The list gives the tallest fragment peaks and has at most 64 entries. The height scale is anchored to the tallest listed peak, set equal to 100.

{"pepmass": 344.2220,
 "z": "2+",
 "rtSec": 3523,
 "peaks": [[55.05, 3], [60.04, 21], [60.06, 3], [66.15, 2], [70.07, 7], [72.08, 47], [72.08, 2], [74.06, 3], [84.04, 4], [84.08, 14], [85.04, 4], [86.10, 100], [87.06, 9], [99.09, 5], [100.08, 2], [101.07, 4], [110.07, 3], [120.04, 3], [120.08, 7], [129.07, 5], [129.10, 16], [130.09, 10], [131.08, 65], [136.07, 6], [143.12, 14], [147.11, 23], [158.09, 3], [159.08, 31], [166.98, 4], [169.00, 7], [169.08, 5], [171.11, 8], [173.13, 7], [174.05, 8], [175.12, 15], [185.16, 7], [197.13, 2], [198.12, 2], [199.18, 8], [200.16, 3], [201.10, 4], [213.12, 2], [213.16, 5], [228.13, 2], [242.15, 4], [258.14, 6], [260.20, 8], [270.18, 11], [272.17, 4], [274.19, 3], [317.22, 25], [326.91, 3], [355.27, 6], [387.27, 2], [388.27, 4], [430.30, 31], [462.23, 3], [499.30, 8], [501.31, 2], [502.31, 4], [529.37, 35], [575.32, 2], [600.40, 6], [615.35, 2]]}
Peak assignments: 86.10: immonium L/I, 131.08: a2+, 72.08: immonium V, 529.37: y5+, 159.08: b2+, 430.30: y4+, 317.22: y3+, 147.11: y1+, 60.04: a1+, 129.10: y1-H2O+, 84.08: immonium K-NH3, 143.12: AV-CO internal, 270.18: VLG internal, 130.09: y1-NH3+, 260.20: y2+, 171.11: AV internal, 185.16: VL-CO internal, 258.14: b3+, 600.40: y6+, 213.16: VL internal
Peptide candidates:
1. SAVLGLK (confidence 99%)
Mods: none | Formula: C31H58N8O9 | Calculated monoisotopic mass: 686.4327 Da | Mass error: -4.7 ppm | Bonds covered: 6 of 6 | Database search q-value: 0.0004 | Source protein: Intracellular protein transport protein USO1 (USO1, P25386) | Protein's organism: Saccharomyces cerevisiae

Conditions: The sample derives from Saccharomyces cerevisiae. Experimental condition: material: whole cell lysate, affinity pulldown eluate; medium: YPD; time: mid-exponential phase. Proteins were cut into peptides with trypsin. MS/MS acquired on Q Exactive.